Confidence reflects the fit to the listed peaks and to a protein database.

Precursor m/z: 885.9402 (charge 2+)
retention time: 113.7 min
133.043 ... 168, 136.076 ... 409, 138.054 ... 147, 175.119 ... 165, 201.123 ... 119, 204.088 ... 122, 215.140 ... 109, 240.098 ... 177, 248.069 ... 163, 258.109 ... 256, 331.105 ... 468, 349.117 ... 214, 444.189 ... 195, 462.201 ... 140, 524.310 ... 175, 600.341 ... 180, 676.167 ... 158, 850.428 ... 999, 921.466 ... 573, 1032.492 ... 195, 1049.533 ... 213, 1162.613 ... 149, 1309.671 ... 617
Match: SC[Carbamidomethyl]TIFIQAPNDYTIK (prob. 99%)
Modified residues: carbamidomethylation on C2 | Calculated mass: 1769.8658 Da | Precursor error: +0.0 ppm | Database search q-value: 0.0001 | Protein match: T-complex protein 1 subunit zeta, putative (PBANKA_0107300, A0A509AAP0) | Residues: 381-395
Annotation: [(133.043, "imm. C(cam)"), (136.076, "imm. Y"), (215.140, "int TI"), (248.069, "b2"), (331.105, "b3-H2O"), (349.117, "b3"), (444.189, "b4-H2O"), (462.201, "b4"), (524.310, "y4"), (850.428, "b7"), (921.466, "b8"), (1032.492, "y9-NH3"), (1049.533, "y9"), (1162.613, "y10"), (1309.671, "y11")]

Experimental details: Proteolytic enzyme: trypsin. Recorded on Q Exactive Plus.